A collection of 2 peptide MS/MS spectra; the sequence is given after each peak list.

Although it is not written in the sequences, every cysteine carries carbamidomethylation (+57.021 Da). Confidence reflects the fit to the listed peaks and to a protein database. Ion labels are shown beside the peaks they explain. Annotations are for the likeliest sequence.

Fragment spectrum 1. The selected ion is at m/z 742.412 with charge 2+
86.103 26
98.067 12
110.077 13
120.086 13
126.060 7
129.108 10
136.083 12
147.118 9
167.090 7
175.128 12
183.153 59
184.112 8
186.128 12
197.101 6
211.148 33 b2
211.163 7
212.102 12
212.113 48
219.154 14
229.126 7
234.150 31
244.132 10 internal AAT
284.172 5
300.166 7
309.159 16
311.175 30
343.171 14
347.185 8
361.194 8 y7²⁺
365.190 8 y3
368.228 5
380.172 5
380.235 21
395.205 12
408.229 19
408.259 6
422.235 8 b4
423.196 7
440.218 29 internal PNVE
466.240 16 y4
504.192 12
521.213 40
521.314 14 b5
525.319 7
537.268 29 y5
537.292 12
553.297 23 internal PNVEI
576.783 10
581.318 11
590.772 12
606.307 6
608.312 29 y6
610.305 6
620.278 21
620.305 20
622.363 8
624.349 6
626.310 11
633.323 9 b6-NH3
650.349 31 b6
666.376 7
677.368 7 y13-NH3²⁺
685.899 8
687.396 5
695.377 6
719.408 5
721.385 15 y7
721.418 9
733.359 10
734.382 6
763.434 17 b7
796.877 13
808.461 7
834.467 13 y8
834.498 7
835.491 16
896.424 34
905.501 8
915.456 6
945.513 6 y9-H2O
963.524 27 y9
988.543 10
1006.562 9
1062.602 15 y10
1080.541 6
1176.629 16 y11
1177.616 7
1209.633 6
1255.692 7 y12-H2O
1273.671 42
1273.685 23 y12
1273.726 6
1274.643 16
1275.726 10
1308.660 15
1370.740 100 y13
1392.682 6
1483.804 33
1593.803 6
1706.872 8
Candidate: LPPNVEIIAATMSK
P(correct): 99%
Modified residues: none

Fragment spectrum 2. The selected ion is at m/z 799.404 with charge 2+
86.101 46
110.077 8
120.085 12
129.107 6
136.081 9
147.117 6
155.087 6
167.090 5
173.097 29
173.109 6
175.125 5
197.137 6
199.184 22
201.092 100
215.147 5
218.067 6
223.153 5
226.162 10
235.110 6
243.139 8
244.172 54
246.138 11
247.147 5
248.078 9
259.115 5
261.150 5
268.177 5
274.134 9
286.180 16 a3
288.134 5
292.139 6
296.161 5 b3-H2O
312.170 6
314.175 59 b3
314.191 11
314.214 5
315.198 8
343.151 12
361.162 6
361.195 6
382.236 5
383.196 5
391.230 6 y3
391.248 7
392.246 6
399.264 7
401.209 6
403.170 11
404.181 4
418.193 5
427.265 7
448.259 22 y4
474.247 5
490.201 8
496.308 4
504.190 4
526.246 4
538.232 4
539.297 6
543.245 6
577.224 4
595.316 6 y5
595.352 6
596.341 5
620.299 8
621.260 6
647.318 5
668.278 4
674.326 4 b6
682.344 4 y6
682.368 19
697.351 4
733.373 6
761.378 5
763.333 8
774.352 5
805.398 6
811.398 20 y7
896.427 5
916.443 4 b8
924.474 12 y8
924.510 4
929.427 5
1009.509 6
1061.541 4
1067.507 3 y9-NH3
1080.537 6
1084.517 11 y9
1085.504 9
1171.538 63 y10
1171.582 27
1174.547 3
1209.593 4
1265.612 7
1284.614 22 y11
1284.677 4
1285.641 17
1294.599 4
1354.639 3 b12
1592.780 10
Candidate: AEIISCLESFGFPK
P(correct): 99%
Modified residues: only the fixed ones | Species: Schistosoma haematobium

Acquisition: Sample source (organism): Schistosoma haematobium. Peptides were generated by digestion with trypsin. The instrument was TripleTOF 5600.